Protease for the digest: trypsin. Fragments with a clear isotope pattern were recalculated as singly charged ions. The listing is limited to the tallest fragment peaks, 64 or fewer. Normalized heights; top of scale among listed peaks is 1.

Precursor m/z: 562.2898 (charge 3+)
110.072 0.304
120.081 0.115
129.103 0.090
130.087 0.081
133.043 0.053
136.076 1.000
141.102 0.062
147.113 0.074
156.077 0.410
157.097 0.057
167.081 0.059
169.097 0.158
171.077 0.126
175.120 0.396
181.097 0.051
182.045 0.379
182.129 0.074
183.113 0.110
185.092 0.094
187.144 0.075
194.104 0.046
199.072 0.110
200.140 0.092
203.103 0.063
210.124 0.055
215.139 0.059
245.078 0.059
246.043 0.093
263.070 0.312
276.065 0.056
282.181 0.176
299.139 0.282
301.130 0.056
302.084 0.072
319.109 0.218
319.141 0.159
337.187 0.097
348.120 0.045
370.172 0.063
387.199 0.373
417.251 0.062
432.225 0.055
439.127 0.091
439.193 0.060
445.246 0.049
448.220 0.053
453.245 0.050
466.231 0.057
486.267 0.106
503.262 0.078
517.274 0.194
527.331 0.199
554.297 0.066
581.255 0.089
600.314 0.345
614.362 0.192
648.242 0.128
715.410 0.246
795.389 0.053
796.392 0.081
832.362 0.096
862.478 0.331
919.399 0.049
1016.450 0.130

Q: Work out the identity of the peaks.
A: y1 at 156.077, y2 at 319.141, y3 at 432.225, y4 at 503.262, y5 at 600.314, y8++ at 466.231, b2 at 203.103, b4 at 453.245, b5 at 554.297, y2-H2O at 301.130, b2-H2O at 185.092, int PAL at 282.181, int PALY at 445.246, H immonium at 110.072, Y immonium at 136.076

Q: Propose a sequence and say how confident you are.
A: TTLHTLSTTEPALYH (99%)

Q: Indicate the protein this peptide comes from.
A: Importin-7 isoform X1 (LOC118279335, A0A9R0DII1, Spodoptera frugiperda), residues 999 to 1013 (other genes whose proteins hold it: 1).